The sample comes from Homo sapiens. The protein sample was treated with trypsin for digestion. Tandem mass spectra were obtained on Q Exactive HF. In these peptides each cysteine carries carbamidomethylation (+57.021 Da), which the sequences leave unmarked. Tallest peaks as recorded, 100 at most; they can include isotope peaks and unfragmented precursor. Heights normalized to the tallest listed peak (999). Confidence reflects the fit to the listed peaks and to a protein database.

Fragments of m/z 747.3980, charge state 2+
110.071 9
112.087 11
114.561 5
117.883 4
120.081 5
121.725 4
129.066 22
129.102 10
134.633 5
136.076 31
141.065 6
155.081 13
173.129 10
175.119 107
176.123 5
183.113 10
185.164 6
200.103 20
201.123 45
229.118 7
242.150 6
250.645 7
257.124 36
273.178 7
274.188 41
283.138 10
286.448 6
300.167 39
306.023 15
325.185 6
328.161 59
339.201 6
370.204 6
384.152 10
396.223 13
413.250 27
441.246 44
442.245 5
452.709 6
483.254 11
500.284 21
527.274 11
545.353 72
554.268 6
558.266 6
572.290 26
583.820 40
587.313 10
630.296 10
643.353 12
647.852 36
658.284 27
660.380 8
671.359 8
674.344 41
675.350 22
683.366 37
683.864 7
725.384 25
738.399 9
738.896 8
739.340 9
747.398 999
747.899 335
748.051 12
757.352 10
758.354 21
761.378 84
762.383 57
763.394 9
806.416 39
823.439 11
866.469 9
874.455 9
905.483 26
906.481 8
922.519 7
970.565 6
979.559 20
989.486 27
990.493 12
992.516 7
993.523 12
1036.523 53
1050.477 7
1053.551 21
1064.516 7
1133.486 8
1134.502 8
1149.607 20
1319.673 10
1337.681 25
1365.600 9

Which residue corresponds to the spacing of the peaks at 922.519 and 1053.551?
Observed difference: 131.032. Matching residue: methionine (M). Residue mass: 131.040.

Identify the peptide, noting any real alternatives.
GAAGALMVYDITRR
Match confidence: 0.99

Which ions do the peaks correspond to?
175.119 [y1], 545.353 [y4], 660.380 [y5], 823.439 [y6], 922.519 [y7], 1053.551 [y8], 527.274 [y8^2], 583.820 [y9^2], 647.852 [y11^2], 683.366 [y12^2], 129.066 [b2], 200.103 [b3], 257.124 [b4], 328.161 [b5], 441.246 [b6], 572.290 [b7], 671.359 [b8], 1319.673 [b13], 643.353 [y5-NH3], 806.416 [y6-NH3], 905.483 [y7-NH3], 1036.523 [y8-NH3], 1149.607 [y9-NH3], 554.268 [b7-H2O], 300.167 [a5], 413.250 [a6], 738.399 [precursor-H2O^2], 747.398 [precursor^2], 201.123 [DI-CO internal], 229.118 [DI internal], 242.150 [GAL internal], 112.087 [immonium R-NH3], 136.076 [immonium Y], 176.123 [y1+i], 683.864 [y12^2+i], 738.896 [precursor-H2O^2+i], 747.899 [precursor^2+i], 906.481 [y7-NH3+i]

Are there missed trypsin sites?
Cleavage was missed after R13, for a total of 1.

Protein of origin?
Ras-related protein Rab-14 (RAB14, P61106), residues 83 to 96.